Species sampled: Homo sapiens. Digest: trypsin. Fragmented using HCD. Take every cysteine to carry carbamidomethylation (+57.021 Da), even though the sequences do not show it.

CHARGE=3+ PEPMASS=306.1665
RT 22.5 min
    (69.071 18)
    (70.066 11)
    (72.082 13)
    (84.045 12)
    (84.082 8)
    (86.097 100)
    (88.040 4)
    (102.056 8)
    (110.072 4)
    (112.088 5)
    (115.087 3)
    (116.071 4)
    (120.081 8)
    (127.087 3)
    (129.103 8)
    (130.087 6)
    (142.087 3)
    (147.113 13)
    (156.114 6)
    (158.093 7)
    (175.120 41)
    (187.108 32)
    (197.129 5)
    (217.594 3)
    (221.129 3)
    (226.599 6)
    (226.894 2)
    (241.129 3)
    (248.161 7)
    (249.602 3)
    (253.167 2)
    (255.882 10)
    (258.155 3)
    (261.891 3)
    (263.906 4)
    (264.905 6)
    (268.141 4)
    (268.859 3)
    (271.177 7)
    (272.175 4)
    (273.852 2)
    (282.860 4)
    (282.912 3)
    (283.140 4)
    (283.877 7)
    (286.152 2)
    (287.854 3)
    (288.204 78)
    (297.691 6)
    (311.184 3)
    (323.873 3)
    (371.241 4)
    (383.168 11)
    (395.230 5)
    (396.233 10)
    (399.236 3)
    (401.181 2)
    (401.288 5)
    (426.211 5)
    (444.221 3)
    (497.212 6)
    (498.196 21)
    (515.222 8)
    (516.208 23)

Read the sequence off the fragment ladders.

Neutral mass 915.478 Da (precursor m/z 306.1665, 3+).

y ladder from the C-terminus, baseline water + proton = 19.018:
y1 175.120: +156.102 = R
y2 288.204: +113.084 = L/I
y3 401.288: +113.084 = L/I
From the final y ion to the whole peptide (MH+): 515.20 = residues left unassigned

The b ladder begins at 1.007 (a proton) and is read from the N-terminus:
b2 286.152: +285.145 = possibly E + R, or V + W
b3 401.181: +115.029 = D
b4 516.208: +115.027 = D
From the last b ion to the whole peptide (MH+ - H2O): 382.27 = residues left unassigned

From these steps alone: [gap 285.145]DDLLR. Mass does not tell L from I, so L stands for either.

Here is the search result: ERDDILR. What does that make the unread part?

285.145 = ER (calculated 285.144)
The peptide's calculated mass is 915.477 Da.

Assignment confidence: 0.99
Interpreted peaks: 84.045 imm(E-H2O), 86.097 imm(L/I), 88.040 imm(D), 102.056 a1, 112.088 imm(R-NH3), 158.093 y1-NH3, 175.120 y1, 249.602 b4-H2O(2+), 258.155 a2, 268.141 b2-H2O, 271.177 y2-NH3, 286.152 b2, 288.204 y2, 383.168 b3-H2O, 401.181 b3, 401.288 y3, 498.196 b4-H2O, 516.208 b4